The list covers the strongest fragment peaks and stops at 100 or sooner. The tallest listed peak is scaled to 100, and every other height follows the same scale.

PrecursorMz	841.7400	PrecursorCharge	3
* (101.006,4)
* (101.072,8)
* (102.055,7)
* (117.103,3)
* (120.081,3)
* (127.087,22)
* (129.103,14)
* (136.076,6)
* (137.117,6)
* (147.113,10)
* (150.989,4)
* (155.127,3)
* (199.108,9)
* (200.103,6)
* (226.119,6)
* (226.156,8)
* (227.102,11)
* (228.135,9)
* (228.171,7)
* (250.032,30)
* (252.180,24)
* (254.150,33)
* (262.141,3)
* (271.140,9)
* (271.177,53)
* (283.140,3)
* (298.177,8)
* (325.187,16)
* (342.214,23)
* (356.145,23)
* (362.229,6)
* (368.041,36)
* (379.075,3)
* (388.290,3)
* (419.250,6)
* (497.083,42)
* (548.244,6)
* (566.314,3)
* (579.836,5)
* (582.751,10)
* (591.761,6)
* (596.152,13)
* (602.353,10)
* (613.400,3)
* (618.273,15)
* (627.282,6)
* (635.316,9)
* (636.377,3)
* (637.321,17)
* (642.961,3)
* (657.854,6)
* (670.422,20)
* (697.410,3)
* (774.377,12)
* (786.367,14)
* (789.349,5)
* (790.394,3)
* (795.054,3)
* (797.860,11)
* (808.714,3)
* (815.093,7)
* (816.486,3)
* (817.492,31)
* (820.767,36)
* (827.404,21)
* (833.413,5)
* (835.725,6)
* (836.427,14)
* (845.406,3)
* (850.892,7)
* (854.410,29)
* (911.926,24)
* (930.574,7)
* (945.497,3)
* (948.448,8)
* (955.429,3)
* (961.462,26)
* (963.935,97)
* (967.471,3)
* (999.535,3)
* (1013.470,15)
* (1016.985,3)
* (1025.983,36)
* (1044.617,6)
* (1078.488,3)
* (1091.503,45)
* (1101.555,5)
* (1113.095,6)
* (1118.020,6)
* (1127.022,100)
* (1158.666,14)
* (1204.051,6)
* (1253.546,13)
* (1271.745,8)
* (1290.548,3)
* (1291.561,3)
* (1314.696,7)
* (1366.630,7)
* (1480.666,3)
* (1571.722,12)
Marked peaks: {"y20++": 1127.022, "b2": 271.177, "y19++": 1091.503, "y18++": 1025.983, "b2-NH3": 254.150, "y15++": 854.410, "y17++": 961.462, "y16++": 911.926, "b3": 342.214, "b2-H2O++": 127.087, "b3-NH3": 325.187, "y1-H2O": 129.103, "y6": 602.353, "y1": 147.113, "IGG internal": 228.135, "immonium Q": 101.072, "immonium E": 102.055, "y20-H2O++": 1118.020, "immonium Y": 136.076, "y18-H2O++": 1016.985, "y9": 967.471, "y2": 262.141, "y15-H2O++": 845.406}
Match: [+43.0058]-VKAMEVDERPTEQYSDIGGLDK - highly likely, 95%
Mods: carbamylation on the N-terminus | Elemental formula: C106H171N29O40S | Backbone bonds with an ion: 10 of 21 | Source protein: 26S proteasome regulatory subunit 6A (PSMC3, P17980) | Species: Homo sapiens

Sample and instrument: Taxonomy: Homo sapiens. Sample details: material: cells; strain: 143B.TK- and its rho0 derivative (mixed); method: SILAC labelling, Q Exactive; silac mix: rho0 cells versus parental 143B.TK- cells. The protease here was trypsin. For these spectra the fragmentation method was HCD.